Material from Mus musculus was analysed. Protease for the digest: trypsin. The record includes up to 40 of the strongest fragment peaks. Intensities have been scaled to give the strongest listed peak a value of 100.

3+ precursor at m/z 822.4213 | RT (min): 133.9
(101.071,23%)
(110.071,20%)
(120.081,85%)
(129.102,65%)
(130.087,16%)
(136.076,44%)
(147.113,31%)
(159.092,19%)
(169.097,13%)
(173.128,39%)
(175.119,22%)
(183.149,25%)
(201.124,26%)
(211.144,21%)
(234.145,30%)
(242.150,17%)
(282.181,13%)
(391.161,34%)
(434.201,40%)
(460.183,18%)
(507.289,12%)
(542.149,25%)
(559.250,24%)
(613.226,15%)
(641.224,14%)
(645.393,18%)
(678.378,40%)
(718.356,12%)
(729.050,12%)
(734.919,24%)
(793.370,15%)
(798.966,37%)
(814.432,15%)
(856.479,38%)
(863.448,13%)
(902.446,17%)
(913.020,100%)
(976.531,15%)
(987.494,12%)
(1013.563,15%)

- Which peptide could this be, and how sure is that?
  FDQC[Trioxidation]VLDKLGWVRPDLGQLSK, 90%

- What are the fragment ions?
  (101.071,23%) Q immonium
(110.071,20%) n/a
(120.081,85%) F immonium
(129.102,65%) y1-H2O
(130.087,16%) y1-NH3
(136.076,44%) n/a
(147.113,31%) y1
(159.092,19%) W immonium
(169.097,13%) n/a
(173.128,39%) internal-LS-CO
(175.119,22%) n/a
(183.149,25%) n/a
(201.124,26%) internal-LS
(211.144,21%) n/a
(234.145,30%) y2
(242.150,17%) internal-QL
(282.181,13%) n/a
(391.161,34%) b3
(434.201,40%) n/a
(460.183,18%) n/a
(507.289,12%) y9++
(542.149,25%) b4
(559.250,24%) n/a
(613.226,15%) a5
(641.224,14%) b5
(645.393,18%) y6
(678.378,40%) y12++
(718.356,12%) n/a
(729.050,12%) n/a
(734.919,24%) y13++
(793.370,15%) n/a
(798.966,37%) y14++
(814.432,15%) n/a
(856.479,38%) y15++
(863.448,13%) n/a
(902.446,17%) n/a
(913.020,100%) y16++
(976.531,15%) n/a
(987.494,12%) n/a
(1013.563,15%) y9

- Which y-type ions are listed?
  y1, y2, y6, y9, y12, y13, y14, y15 and y16.

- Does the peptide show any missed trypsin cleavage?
  1 missed: after K8.

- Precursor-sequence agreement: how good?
  The error is 0.0 ppm relative to the theoretical m/z of 822.4213.